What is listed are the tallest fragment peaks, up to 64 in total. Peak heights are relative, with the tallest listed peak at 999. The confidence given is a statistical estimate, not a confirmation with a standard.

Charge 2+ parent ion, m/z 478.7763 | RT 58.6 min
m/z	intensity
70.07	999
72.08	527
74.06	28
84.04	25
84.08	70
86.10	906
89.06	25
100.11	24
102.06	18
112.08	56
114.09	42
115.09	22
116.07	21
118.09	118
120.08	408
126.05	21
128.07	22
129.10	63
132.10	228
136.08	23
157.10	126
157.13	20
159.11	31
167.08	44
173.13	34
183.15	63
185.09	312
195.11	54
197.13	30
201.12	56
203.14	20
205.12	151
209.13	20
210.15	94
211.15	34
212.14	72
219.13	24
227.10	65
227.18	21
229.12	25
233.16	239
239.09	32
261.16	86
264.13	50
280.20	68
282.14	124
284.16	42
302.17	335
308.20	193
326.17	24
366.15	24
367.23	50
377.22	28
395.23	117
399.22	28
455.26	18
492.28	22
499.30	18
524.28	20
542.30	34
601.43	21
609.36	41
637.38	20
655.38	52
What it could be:
  FLSPPLPSV | almost certain
Modifications: none
Monoisotopic mass: 955.5379 Da
Share of listed intensity explained: 77%
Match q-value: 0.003
From protein: Transmembrane protein 91 (TMEM91, Q6ZNR0)
Residues: 49-57
Fragment annotation: {"118.09": "y(1)", "205.12": "y(2)", "302.17": "y(3)", "609.36": "y(6)", "261.16": "b(2)", "542.30": "b(5)", "655.38": "b(6)", "284.16": "y(3)-H2O", "524.28": "b(5)-H2O", "233.16": "a(2)", "157.10": "SP-CO internal", "167.08": "SP-H2O internal", "173.13": "LS-CO internal", "185.09": "SP internal", "195.11": "PP internal", "201.12": "LS internal", "264.13": "SPP-H2O internal", "282.14": "SPP internal", "308.20": "PPL internal", "395.23": "LSPP internal", "492.28": "PPLPS internal", "70.07": "imm(P)", "72.08": "imm(V)", "86.10": "imm(L/I)", "120.08": "imm(F)"}

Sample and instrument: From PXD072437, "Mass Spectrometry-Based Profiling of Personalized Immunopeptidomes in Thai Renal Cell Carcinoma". Origin (species): Homo sapiens. Conditions of this sample: material: kidney tumour tissue; clinical group: renal cell carcinoma; extract: HLA class I immunopeptides (W6/32 immunoprecipitation); fraction: 6. The peptides went into the measurement without being digested by a protease. Instrument used: Q Exactive HF.